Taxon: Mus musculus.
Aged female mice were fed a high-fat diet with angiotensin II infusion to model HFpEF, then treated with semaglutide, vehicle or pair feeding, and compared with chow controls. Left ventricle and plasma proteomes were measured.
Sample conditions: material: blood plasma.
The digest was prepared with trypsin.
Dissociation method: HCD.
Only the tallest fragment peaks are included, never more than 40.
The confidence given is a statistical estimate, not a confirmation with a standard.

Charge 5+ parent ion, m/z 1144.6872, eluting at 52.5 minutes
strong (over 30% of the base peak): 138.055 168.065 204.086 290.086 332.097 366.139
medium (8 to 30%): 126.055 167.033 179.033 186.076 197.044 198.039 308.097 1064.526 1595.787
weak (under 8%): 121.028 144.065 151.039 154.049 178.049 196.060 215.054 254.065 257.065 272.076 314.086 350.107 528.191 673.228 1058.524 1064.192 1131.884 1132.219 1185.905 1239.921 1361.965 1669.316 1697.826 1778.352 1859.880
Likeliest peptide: no confident match
Observed mass: 5718.400 Da